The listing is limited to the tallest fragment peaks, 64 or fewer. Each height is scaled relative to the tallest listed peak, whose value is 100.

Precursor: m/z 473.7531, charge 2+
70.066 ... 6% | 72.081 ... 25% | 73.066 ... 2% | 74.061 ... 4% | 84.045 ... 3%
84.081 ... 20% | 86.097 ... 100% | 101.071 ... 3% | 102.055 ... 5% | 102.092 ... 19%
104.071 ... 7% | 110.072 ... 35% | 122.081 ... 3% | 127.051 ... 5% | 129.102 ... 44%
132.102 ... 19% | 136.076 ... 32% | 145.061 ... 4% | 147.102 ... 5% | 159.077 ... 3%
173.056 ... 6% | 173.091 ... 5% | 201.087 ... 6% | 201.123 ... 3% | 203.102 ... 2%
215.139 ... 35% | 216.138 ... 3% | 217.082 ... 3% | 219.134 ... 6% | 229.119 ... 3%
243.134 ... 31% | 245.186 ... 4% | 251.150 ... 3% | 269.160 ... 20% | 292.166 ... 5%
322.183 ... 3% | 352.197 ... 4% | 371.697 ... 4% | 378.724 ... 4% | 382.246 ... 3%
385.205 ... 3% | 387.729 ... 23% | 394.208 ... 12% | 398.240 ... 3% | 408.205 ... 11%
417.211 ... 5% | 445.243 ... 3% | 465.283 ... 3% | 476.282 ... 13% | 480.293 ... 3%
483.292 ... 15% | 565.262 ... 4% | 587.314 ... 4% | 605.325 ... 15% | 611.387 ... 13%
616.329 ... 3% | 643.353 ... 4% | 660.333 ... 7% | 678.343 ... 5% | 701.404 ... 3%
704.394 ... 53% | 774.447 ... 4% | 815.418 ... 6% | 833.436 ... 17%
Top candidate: GDYKTIHL, probability 99%
Monoisotopic mass: 945.4920 Da
Precursor mass error: -0.4 ppm
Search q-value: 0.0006
Stretches of unproven order: none
Identified fragments: 132.102 y1, 269.160 y2, 382.246 y3, 483.292 y4, 611.387 y5, 774.447 y6, 387.729 y6^2, 445.243 y7^2, 173.056 b2, 565.262 b5, 678.343 b6, 408.205 b7^2, 251.150 y2-18, 465.283 y4-18, 378.724 y6-18^2, 660.333 b6-18, 145.061 a2, 215.139 internal TI, 292.166 internal YK, 352.197 internal TIH, 480.293 internal KTIH, 74.061 immonium T, 84.081 immonium K-17, 86.097 immonium L/I, 110.072 immonium H, 136.076 immonium Y
Further peaks fit a co-eluting peptide: IEVETRSL, charge 2, m/z 473.77; its peaks: 219.134 y2, 243.134 b2, 476.282 y4, 605.325 y5, 704.394 y6, 833.436 y7

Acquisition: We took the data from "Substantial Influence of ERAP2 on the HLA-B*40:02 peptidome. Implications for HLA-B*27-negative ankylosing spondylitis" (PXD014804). Sample organism: Homo sapiens. The sample: strain: HMy2.C1R transfected with HLA-B*40:02; material: B lymphoblastoid cells; extract: HLA class I-bound peptides (W6/32 immunoaffinity, acid elution). A protease was not used on the sample before the peptides were measured. The peptide ions were fragmented by HCD; the mass spectrometer was Q Exactive.